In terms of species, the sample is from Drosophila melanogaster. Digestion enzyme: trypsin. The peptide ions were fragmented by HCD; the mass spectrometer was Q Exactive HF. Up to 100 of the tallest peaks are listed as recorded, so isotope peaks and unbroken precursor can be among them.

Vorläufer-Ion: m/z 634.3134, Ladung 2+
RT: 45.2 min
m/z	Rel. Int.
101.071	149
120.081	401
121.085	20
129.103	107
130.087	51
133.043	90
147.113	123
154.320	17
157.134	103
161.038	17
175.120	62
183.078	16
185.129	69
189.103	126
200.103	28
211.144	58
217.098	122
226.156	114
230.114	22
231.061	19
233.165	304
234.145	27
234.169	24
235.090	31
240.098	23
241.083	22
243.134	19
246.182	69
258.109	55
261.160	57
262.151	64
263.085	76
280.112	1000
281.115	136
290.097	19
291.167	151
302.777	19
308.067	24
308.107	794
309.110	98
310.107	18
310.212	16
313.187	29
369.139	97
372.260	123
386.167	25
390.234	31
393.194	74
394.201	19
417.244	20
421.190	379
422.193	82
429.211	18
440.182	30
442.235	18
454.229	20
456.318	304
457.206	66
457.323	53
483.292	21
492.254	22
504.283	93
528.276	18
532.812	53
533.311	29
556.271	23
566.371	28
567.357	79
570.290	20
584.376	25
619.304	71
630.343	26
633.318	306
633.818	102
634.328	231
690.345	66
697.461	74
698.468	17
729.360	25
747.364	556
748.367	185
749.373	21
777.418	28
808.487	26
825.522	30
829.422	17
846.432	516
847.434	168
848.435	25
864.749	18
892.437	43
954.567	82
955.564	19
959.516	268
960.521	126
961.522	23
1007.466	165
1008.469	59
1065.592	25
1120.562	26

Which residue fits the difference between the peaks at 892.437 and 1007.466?
gap=115.029; residue=aspartate (D); residue mass=115.027

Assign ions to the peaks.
{"147.113": "y1+", "372.260": "y3+", "630.343": "y5+", "777.418": "y6+", "892.437": "y7+", "1007.466": "y8+", "1120.562": "y9+", "261.160": "b2+", "129.103": "y1-H2O+", "130.087": "y1-NH3+", "483.292": "y4-H2O+", "233.165": "a2+", "120.081": "immonium F", "121.085": "immonium F iso1", "234.169": "a2+ iso1", "1008.469": "y8+ iso1"}

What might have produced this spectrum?
FLDDFEEPKK
Confidence: high
Next best: -
Probable second peptide in the scan: C[Carbamidomethyl]FIVGADNVGSK (2+, m/z 633.81): y2+ 234.145, y3+ 291.167, b2+ 308.107, y4+ 390.234, b3+ 421.190, y6+ 619.304, y7+ 690.345, y8+ 747.364, y9+ 846.432, y10+ 959.516